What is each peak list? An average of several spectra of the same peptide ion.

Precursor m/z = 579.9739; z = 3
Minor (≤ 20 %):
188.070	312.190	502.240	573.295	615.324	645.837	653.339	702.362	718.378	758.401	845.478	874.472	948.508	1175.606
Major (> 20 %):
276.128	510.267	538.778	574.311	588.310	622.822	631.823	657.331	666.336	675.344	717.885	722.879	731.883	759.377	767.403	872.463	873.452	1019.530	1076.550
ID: LNHHLSGLFGVSSLAW [0.99]
Mods: none
Formula: C81H120N22O21
Explained intensity: 79%
Bond coverage: 12 of 15
Protein match: Photosystem I P700 chlorophyll a apoprotein A2 (psaB, P04967)
Protein's organism: Zea mays
Residues the ladder does not order: L1-H4
Labelled peaks: y2 = 276.128, b4 = 502.240, b9^2 = 510.267, b10^2 = 538.778, b11^2 = 588.310, b5 = 615.324, b12-18^2 = 622.822, b12^2 = 631.823, b13-18^2 = 666.336, b13^2 = 675.344, b6 = 702.362, b14-18^2 = 722.879, b14^2 = 731.883, b15-18^2 = 758.401, b7 = 759.377, b15^2 = 767.403, b8 = 872.463, b8 M+1 = 873.452, b9 = 1019.530, b10 = 1076.550, b11 = 1175.606

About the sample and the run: In terms of species, the sample is from Zea mays. Frag. method: CID.